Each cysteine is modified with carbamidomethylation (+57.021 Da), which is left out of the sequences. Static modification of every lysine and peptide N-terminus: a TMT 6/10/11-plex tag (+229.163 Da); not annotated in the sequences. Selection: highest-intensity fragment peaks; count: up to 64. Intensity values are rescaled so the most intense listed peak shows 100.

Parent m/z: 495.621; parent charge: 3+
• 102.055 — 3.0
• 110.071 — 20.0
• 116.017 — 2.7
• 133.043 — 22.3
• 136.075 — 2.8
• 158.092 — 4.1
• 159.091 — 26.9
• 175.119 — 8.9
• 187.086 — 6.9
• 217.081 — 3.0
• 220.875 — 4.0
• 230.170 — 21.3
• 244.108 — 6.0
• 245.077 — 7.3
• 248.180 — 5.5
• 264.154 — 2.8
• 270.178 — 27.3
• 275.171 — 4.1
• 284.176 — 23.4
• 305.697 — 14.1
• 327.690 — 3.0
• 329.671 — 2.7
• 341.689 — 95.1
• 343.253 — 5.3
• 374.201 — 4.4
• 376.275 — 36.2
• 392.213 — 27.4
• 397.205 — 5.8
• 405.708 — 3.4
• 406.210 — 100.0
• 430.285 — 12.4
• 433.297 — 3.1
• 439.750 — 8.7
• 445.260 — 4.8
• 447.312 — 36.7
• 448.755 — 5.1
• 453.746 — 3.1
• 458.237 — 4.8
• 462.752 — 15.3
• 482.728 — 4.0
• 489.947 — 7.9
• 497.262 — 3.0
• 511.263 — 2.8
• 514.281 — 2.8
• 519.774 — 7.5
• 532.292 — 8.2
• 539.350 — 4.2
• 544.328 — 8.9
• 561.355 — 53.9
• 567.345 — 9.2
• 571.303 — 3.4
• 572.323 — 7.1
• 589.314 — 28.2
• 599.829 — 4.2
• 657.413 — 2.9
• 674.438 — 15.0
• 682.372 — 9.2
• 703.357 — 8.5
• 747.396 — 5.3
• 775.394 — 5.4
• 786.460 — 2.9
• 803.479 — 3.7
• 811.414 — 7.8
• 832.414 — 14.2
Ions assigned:
ion	m/z
y_1 +K	376.275
y_2 +A	447.312
y_3 +N	561.355
y_4 +L	674.438
y_5 +E	803.479
b_1 +L	343.253
b_2 +S	430.285
b_3 +H	567.345
b_3++	284.176
b_4 +D	682.372
b_4++	341.689
b_5 +E	811.414
b_5++	406.210
b_6++ +L	462.752
b_7++ +N	519.774
y_3-NH3	544.328
y_4-NH3	657.413
y_5-NH3	786.460
b_3-H2O++	275.171
b_5-H2O++	397.205
b_6-H2O++	453.746
b_7-NH3++	511.263
a_3	539.350
precursor-NH3+++	489.947
int(DE-CO)	217.081
int(DE)	245.077
imm. E	102.055
imm. H	110.071
cleaved tag	230.170
Peptide candidates:
1. LSHDELNAK | 0.99
Formula: C59[13C]8H111N15[15N]2O20 | Intensity explained: 64% | Backbone bonds with an ion: 8 of 8 | Protein match: Large ribosomal subunit protein uL29 (rpmC, A0A6P1ZGC1) | Location: 9-17 | Organism: Oceanidesulfovibrio marinus

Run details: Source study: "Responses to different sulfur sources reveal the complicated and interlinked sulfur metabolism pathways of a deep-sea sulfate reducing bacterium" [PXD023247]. Organism of origin: Oceanidesulfovibrio marinus. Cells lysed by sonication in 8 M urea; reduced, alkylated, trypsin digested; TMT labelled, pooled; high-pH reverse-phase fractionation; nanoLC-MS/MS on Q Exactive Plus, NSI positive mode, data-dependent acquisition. Digest: trypsin. Peptides were fragmented with HCD and the spectra were recorded on Q Exactive Plus.